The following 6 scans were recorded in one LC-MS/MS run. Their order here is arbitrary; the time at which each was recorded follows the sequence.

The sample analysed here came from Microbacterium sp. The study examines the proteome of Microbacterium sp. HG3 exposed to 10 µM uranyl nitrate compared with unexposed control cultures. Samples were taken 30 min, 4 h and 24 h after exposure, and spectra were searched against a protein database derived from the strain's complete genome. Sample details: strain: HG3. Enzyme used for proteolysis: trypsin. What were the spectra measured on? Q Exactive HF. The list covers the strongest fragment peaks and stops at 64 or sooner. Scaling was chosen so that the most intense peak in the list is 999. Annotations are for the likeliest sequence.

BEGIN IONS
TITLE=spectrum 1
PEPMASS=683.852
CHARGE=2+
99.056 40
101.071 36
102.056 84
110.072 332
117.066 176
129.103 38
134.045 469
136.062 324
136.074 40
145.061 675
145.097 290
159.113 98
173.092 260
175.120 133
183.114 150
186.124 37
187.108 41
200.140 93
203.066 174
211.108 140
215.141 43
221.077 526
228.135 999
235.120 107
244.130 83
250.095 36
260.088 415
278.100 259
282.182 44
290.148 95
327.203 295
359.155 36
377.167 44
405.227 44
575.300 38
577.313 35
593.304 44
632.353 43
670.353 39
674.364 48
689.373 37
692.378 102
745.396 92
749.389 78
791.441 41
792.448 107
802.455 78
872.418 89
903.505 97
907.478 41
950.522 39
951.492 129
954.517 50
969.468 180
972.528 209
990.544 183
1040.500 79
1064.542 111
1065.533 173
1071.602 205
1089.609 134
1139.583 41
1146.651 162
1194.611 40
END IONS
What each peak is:
134.05  y1 +D
221.08  y2 +S
278.10  y3 +G
377.17  y4 +V
872.42  y9
969.47  y10 +P
1040.50  y11 +A
1139.58  y12 +V
228.14  b2 +LN
327.20  b3 +V
632.35  b6 +APH
689.37  b7 +G
802.46  b8 +L
903.51  b9 +T
990.54  b10 +S
1089.61  b11 +V
203.07  y2-H2O
260.09  y3-H2O
359.16  y4-H2O
211.11  b2-NH3
972.53  b10-H2O
1071.60  b11-H2O
200.14  a2
117.07  int(GS-CO)
145.06  int(GS)
159.11  int(SV-CO)
187.11  int(SV)
215.14  int(LT)
235.12  int(PH)
244.13  int(SVG)
405.23  int(VAPH)
593.30  int(PHGLTS)
110.07  immonium H
Potential peptides:
1. LNVAPHGLTSVGSD, confident, 99%
Elution time: 45.0 minutes

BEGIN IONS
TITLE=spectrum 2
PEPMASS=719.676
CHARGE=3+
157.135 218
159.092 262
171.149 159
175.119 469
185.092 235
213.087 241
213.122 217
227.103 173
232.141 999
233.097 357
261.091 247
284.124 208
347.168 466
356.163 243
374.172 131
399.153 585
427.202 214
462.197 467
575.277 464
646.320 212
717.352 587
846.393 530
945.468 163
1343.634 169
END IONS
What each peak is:
175.12  y1 +R
232.14  y2 +G
347.17  y3 +D
462.20  y4 +D
575.28  y5 +L
646.32  y6 +A
717.35  y7 +A
846.39  y8 +E
945.47  y9 +V
1343.63  y13
261.09  b2 +EM
374.17  b3 +L
356.16  b3-H2O
427.20  b4-H2O
233.10  a2
185.09  int(PD-CO)
213.09  int(PD)
284.12  int(PDA)
399.15  int(PDAD)
Potential peptides:
1. EMLALAGQPDADVEAALDDGR, confident, 99%
Elution time: 90.3 minutes

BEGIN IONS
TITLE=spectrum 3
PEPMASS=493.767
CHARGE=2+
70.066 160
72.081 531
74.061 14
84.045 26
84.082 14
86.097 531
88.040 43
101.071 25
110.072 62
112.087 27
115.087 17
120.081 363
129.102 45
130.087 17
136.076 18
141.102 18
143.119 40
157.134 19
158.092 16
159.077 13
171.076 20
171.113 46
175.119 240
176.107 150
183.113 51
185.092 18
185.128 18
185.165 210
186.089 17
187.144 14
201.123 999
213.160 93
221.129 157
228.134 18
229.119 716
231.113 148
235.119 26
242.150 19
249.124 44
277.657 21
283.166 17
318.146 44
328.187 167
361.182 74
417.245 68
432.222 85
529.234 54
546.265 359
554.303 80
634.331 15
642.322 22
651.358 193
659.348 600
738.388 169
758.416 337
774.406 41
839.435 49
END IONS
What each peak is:
175.12  y1 +R
361.18  y3 +GE
432.22  y4 +A
546.27  y5 +N
659.35  y6 +L
758.42  y7 +V
229.12  b2 +DL
328.19  b3 +V
158.09  y1-NH3
529.23  y5-NH3
642.32  y6-NH3
88.04  a1
201.12  a2
185.17  int(LV-CO)
186.09  int(NA)
213.16  int(LV)
228.13  int(LN)
72.08  immonium V
84.05  immonium E-H2O
86.10  immonium L/I
112.09  immonium R-NH3
Potential peptides:
1. DLVLNAGER, confident, 99%
Elution time: 38.5 minutes

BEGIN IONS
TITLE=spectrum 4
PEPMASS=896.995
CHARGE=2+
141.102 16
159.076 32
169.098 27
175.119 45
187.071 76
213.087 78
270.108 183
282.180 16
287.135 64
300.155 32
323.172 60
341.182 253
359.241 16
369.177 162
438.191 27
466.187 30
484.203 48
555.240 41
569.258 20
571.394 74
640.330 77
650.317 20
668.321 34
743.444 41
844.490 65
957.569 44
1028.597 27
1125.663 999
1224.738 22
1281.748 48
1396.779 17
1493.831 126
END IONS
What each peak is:
175.12  y1 +R
359.24  y3 +AI
571.39  y5 +VL
743.44  y7 +GD
844.49  y8 +T
957.57  y9 +L
1028.60  y10 +A
1125.66  y11 +P
1224.74  y12 +V
1281.75  y13 +G
1396.78  y14 +D
1493.83  y15 +P
187.07  b2 +DA
300.16  b3 +L
569.26  b6 +PDG
668.32  b7 +V
650.32  b7-H2O
159.08  a2
640.33  a7
141.10  int(PA-CO)
169.10  int(PA)
213.09  int(PD)
270.11  int(PDG)
282.18  int(ALP)
369.18  int(PDGV)
Potential peptides:
1. DALPDGVPALTGDVLAIR, confident, 99%
Elution time: 105.8 minutes

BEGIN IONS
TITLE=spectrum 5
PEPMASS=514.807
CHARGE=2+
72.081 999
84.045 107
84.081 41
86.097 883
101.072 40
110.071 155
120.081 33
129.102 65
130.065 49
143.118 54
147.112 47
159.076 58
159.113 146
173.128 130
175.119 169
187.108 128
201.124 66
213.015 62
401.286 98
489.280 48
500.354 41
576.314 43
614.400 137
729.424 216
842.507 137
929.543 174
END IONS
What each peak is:
175.12  y1 +R
401.29  y3 +LL
500.35  y4 +V
614.40  y5 +N
729.42  y6 +D
842.51  y7 +L
929.54  y8 +S
187.11  b2 +VS
159.11  a2
173.13  int(SL-CO)
201.12  int(SL)
72.08  immonium V
86.10  immonium L/I
Potential peptides:
1. VSLDNVLLR, confident, 99%
Elution time: 67.7 minutes

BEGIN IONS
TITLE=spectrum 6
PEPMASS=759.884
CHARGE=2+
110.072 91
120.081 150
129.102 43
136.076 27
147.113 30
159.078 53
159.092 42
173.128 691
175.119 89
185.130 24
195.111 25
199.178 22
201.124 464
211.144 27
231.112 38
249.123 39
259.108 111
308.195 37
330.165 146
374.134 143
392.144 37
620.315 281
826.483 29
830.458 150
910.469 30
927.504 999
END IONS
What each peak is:
175.12  y1 +R
620.32  y5
830.46  y7 +PL
927.50  y8 +P
201.12  b2 +SI
330.17  b3 +E
173.13  a2
195.11  int(PP)
211.14  int(PL)
308.20  int(PPL)
374.13  int(EFD-H2O)
392.14  int(EFD)
120.08  immonium F
Potential peptides:
1. SIEFDPPLPFSNR, confident, 99%
Elution time: 88.4 minutes